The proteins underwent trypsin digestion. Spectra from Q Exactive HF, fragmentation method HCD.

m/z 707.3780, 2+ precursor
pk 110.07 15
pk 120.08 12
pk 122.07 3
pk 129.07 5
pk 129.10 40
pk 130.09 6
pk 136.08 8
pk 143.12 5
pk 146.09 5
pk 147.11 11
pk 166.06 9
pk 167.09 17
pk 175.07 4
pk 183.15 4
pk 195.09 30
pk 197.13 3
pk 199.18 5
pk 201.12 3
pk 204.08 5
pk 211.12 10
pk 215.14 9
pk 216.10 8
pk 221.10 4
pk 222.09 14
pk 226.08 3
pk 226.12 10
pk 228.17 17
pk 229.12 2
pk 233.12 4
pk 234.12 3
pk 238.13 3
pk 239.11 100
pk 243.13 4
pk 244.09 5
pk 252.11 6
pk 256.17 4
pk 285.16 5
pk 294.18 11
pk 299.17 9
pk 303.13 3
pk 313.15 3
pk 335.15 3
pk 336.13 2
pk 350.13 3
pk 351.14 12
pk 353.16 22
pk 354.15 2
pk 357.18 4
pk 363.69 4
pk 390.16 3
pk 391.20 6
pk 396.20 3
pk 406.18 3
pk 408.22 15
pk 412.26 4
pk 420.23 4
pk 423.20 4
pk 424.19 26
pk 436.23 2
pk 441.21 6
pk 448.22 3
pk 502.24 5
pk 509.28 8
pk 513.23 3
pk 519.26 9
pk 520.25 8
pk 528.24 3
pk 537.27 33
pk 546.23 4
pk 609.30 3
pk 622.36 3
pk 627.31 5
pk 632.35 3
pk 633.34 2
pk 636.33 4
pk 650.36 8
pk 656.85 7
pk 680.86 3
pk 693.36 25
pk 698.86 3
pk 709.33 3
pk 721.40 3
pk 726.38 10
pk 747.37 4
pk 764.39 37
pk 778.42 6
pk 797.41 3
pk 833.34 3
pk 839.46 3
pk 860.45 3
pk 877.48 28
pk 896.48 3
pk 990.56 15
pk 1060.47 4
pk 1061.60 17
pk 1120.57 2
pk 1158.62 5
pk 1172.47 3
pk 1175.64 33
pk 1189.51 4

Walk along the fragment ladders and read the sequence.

Neutral precursor mass: 1412.741 Da, from m/z 707.3780 at charge 2+.

y ions read from the C-terminal end; the starting point is water plus a proton (19.018):
y1 147.11: +128.09 = K
y2 294.18: +147.07 = F
y3 408.22: +114.04 = N
y5 636.33: +228.11 = a gap (could be D + L/I, or E + V, or M + P, in either order)
y6 693.36: +57.03 = G
y7 764.39: +71.03 = A
y9 990.56: +226.17 = tentatively L/I + L/I
y10 1061.60: +71.04 = A
y11 1175.64: +114.04 = N
Intact peptide (MH+) less the final y ion: 238.11 = a gap (could be H + T, in either order)

b-ion ladder, read starting at the N-terminus, from a single proton (1.007):
b2 239.11: +238.10 = a gap (could be H + T, in either order)
b3 353.16: +114.05 = N
b4 424.19: +71.03 = A
b5 537.27: +113.08 = L/I
b6 650.36: +113.09 = L/I
b7 721.40: +71.04 = A
b8 778.42: +57.02 = G
b? 1120.57: +342.15 = a gap of unknown composition
Beyond the last b ion, up to the whole peptide (MH+, less water): 275.17 = a gap (could be F + K, in either order)

What the steps support is [238.10]NALLAG[228.11]NFK; they leave the rest open. L is written for L/I.

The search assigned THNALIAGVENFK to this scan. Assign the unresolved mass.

TH weighs 238.107, for the gap of 238.10.
VE weighs 228.111, for the gap of 228.11.
Its calculated mass is 1412.741 Da, and the precursor gives 1412.741.

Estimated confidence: 99%
Annotated peaks:
Imm-H: 110.07
Imm-F: 120.08
internal-AG: 129.07
y(1)-H2O: 129.10
y(1)-NH3: 130.09
y(1): 147.11
internal-VE-CO: 201.12
a(2): 211.12
internal-EN-CO: 216.10
b(2)-H2O: 221.10
internal-EN-H2O: 226.08
internal-VE: 229.12
b(2): 239.11
internal-EN: 244.09
internal-HN: 252.11
y(2): 294.18
internal-NAL: 299.17
b(3)-H2O: 335.15
b(3)-NH3: 336.13
b(3): 353.16
internal-AGVE: 357.18
a(4): 396.20
b(4)-H2O: 406.18
y(3): 408.22
internal-NALI: 412.26
b(4): 424.19
internal-HNAL: 436.23
a(5): 509.28
b(5)-NH3: 520.25
b(5): 537.27
a(6): 622.36
b(6)-H2O: 632.35
b(6)-NH3: 633.34
y(5): 636.33
b(6): 650.36
y(12) 2+: 656.85
y(6): 693.36
precursor-NH3 2+: 698.86
b(7): 721.40
y(7)-NH3: 747.37
y(7): 764.39
b(8): 778.42
b(9)-NH3: 860.45
y(9): 990.56
y(10): 1061.60
b(11): 1120.57
y(11)-NH3: 1158.62
y(11): 1175.64